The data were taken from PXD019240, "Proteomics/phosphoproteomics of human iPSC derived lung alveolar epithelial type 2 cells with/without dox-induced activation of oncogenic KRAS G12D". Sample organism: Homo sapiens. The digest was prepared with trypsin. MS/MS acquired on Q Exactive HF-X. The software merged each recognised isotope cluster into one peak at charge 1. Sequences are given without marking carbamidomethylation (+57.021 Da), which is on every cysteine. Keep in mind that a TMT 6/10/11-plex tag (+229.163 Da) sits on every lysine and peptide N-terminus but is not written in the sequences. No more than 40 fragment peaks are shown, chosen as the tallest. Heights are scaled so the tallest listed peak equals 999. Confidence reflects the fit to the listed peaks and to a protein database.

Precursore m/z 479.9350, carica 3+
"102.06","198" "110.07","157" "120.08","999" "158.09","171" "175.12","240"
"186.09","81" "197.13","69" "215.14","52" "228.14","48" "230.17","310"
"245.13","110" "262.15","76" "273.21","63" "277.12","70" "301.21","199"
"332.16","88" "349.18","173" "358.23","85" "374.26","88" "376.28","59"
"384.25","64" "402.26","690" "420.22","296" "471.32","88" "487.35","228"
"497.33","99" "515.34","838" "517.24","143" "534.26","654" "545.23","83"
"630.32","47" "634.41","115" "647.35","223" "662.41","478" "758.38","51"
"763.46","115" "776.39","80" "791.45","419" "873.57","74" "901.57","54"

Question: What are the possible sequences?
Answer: ATIFEINASSR 99%

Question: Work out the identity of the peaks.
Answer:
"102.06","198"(E immonium) "110.07","157"(n/a) "120.08","999"(F immonium) "158.09","171"(y1-NH3) "175.12","240"(y1)
"186.09","81"(int. NA) "197.13","69"(int. TI-H2O) "215.14","52"(int. TI) "228.14","48"(int. IN) "230.17","310"(cleaved tag)
"245.13","110"(y2-NH3) "262.15","76"(y2) "273.21","63"(a1) "277.12","70"(int. FE) "301.21","199"(b1)
"332.16","88"(y3-NH3) "349.18","173"(y3) "358.23","85"(n/a) "374.26","88"(a2) "376.28","59"(n/a)
"384.25","64"(b2-H2O) "402.26","690"(b2) "420.22","296"(y4) "471.32","88"(n/a) "487.35","228"(a3)
"497.33","99"(b3-H2O) "515.34","838"(b3) "517.24","143"(y5-NH3) "534.26","654"(y5) "545.23","83"(n/a)
"630.32","47"(y6-NH3) "634.41","115"(a4) "647.35","223"(y6) "662.41","478"(b4) "758.38","51"(y7-H2O)
"763.46","115"(a5) "776.39","80"(y7) "791.45","419"(b5) "873.57","74"(n/a) "901.57","54"(n/a)

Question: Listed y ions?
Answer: y1, y2, y3, y4, y5, y6 and y7.

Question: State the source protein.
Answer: ATP-dependent RNA helicase DDX54 (DDX54, Q8TDD1), residues 573 to 583.

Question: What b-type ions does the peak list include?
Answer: b1, b2, b3, b4 and b5.